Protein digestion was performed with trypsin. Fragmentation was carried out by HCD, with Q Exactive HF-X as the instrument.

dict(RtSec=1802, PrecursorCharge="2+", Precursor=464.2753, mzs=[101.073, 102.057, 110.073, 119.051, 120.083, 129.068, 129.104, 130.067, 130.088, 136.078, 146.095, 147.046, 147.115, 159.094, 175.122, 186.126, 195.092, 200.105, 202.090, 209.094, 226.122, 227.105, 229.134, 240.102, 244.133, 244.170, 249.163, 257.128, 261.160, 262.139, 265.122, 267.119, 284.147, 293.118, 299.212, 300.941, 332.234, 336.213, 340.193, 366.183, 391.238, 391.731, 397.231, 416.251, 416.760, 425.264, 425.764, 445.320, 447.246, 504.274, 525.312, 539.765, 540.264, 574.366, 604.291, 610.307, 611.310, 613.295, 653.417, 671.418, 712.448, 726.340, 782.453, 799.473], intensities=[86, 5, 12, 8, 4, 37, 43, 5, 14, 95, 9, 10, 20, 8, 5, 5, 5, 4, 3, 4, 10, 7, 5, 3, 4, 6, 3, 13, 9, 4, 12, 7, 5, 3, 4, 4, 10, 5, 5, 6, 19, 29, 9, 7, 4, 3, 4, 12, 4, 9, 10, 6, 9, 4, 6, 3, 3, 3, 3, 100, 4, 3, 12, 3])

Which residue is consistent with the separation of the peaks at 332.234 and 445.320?
That is a gap of 113.086, so it matches leucine or isoleucine (L/I) (residue mass 113.084).

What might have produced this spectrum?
{"GAQPEIGKK": "very high, 99%"}

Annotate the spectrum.
a_2 = 101.073 | imm E = 102.057 | b_2 = 129.068 | y_1-H2O = 129.104 | y_1-NH3 = 130.088 | y_1 = 147.115 | int(GK) = 186.126 | int(AQ) = 200.105 | int(PE-H2O) = 209.094 | int(QP) = 226.122 | int(PE) = 227.105 | a_3 = 229.134 | b_3-NH3 = 240.102 | b_3 = 257.128 | int(IGK) = 299.212 | y_3 = 332.234 | y_6++ = 336.213 | int(PEI) = 340.193 | y_7-H2O++ = 391.238 | y_7-NH3++ = 391.731 | y_4 = 445.320 | int(PEIGK) = 525.312 | y_5 = 574.366 | y_6 = 671.418 | y_7-NH3 = 782.453 | y_7 = 799.473

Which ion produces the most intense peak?
The ion y_6 gives the peak at m/z 671.418; it corresponds to the last 6 residues (PEIGKK), charge 1+.

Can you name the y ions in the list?
y1, y3, y4, y5, y6 and y7.

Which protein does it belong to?
Cell division protein FtsZ (ftsZ, A0A1D2K4K9, Brochothrix thermosphacta), residues 72 to 80.